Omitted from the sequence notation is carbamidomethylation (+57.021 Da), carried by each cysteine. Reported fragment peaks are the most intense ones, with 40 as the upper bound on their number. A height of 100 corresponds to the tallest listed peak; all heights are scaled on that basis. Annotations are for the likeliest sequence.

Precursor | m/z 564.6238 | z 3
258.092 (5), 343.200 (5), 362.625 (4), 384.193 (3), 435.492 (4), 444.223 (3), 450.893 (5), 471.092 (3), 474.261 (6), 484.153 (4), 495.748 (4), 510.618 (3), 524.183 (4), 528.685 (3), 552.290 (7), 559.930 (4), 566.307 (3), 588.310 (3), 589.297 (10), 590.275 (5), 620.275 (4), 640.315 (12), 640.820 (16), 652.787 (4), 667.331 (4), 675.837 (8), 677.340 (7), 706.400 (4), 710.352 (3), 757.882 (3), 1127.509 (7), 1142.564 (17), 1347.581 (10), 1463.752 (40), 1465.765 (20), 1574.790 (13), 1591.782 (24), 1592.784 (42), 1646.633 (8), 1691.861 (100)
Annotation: 450.893 = y11+++; 474.261 = y4; 552.290 = b9++; 589.297 = y5; 640.315 = y10++; 640.820 = y10++ isotope; 667.331 = y11-NH3++; 675.837 = y11++; 706.400 = b6; 1142.564 = y9; 1463.752 = y12; 1574.790 = y13-H2O; 1592.784 = y13; 1691.861 = precursor
Putative peptide: VELAHRPYHDALDR (0.99)
Modifications: none
Calculated monoisotopic mass: 1690.8540 Da
Share of listed intensity explained: 65%
Bonds covered: 8 of 13
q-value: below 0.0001
Measured neutral mass: 1690.850 Da

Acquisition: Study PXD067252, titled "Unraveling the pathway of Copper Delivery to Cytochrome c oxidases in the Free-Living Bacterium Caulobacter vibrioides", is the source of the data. The sample under study is from Caulobacter vibrioides NA1000. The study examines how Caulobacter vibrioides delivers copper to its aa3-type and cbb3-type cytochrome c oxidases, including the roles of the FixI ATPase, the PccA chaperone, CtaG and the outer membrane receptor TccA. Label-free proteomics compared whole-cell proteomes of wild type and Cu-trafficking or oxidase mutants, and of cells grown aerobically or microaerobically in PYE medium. Experimental condition: strain: NA1000; material: whole cells. The digest was prepared with trypsin. The mass spectrometer used for acquisition was timsTOF Pro.